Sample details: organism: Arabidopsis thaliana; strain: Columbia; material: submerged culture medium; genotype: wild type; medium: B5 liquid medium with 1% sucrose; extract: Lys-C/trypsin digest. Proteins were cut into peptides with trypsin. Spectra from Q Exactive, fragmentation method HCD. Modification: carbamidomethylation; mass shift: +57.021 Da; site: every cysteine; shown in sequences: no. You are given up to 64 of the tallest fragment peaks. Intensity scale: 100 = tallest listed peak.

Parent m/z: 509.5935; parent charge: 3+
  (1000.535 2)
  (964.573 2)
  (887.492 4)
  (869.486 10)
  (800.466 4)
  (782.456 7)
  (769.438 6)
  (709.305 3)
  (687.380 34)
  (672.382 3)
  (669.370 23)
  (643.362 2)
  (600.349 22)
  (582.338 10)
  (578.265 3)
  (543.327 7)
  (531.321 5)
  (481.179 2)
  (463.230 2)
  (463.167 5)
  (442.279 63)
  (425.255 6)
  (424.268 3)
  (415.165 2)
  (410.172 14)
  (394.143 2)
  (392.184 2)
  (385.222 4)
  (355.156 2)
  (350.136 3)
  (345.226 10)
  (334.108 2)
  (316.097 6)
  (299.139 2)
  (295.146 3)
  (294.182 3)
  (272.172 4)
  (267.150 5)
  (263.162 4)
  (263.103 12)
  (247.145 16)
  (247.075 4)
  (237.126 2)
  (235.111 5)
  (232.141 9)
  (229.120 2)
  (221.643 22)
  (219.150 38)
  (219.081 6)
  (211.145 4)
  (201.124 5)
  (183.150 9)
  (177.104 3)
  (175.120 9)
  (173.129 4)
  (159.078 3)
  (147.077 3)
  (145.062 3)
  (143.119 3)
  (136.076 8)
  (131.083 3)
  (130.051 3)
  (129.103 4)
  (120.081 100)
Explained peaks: 120.081 = F immonium, 131.083 = int. GT-CO, 145.062 = int. SG, 159.078 = int. GT, 173.129 = int. SL-CO, 175.120 = y1, 183.150 = int. PI-CO, 201.124 = int. SL, 211.145 = int. PI, 219.081 = int. MS, 219.150 = a2, 221.643 = y4++, 232.141 = y2, 235.111 = int. FD-CO, 247.075 = int. DM, 247.145 = b2, 263.103 = int. FD, 263.162 = y5-H2O++, 267.150 = int. FF-CO, 295.146 = int. FF, 316.097 = int. DMS-H2O, 334.108 = int. DMS, 345.226 = y3, 394.143 = int. FDM, 410.172 = int. FFD, 424.268 = y4-H2O, 425.255 = y4-NH3, 442.279 = y4, 481.179 = int. FDMS, 543.327 = y5, 582.338 = y6-H2O, 600.349 = y6, 669.370 = y7-H2O, 687.380 = y7, 709.305 = b6-H2O, 782.456 = y8-H2O, 800.466 = y8, 869.486 = y9-H2O, 887.492 = y9, 1000.535 = y10-H2O
Candidate sequences:
#1 VFFDMSLSGTPIGR (confidence 0.99)
Modified residues: none; Intensity explained: 86%; Backbone bonds with an ion: 10 of 13; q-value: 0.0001; Protein: Peptidyl-prolyl cis-trans isomerase CYP18-4 (CYP18-4, Q42406); Neutral mass: 1525.759 Da; Order not shown by the fragments: V1-F2, F3-M5